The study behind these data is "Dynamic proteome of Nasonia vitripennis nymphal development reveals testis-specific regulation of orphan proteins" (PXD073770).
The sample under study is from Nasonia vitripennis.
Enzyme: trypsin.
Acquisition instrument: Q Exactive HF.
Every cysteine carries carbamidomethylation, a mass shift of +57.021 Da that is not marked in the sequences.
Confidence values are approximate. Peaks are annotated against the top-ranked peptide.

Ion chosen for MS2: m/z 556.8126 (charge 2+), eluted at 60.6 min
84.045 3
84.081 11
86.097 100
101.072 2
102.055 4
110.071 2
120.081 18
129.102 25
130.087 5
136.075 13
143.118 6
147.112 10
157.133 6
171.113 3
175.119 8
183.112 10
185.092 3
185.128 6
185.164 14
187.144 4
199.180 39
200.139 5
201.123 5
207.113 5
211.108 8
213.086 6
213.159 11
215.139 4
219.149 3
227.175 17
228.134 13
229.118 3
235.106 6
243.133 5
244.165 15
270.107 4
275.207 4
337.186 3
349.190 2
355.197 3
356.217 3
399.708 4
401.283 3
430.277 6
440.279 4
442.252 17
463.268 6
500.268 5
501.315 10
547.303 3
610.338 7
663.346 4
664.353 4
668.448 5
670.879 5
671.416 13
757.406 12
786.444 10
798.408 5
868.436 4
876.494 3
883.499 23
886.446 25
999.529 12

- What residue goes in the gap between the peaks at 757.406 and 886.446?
  Measured gap 129.040 versus residue mass 129.043: a match to glutamate (E).

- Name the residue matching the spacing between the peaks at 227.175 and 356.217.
  The gap equals 129.042 and corresponds to glutamate (E), which has a residue mass of 129.043.

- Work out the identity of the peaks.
  y1 +K: 147.112
y2 +K: 275.207
y4 +GM: 463.268
y5 +F: 610.338
y6 +F: 757.406
y7 +E: 886.446
y8 +L: 999.529
y8^2: 500.268
b2 +IL: 227.175
b3 +E: 356.217
y1-H2O: 129.102
y1-NH3: 130.087
y7-H2O: 868.436
a2: 199.180
int. LE-CO: 215.139
int. LE: 243.133
immonium E-H2O: 84.045
immonium K-NH3: 84.081
immonium L/I: 86.097
immonium E: 102.055
immonium F: 120.081

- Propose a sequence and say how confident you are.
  {"ILEFFGMKK": "99%"}

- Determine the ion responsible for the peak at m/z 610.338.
  mz=610.338; ion=y5; description=the last 5 residues (FGMKK), charge 1+

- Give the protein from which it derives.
  Protein disulfide-isomerase (100121753, A0A7M7G6G1), residues 300 to 308.

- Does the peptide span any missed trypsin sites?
  1 in total, after K8.

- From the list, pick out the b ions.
  b2 and b3.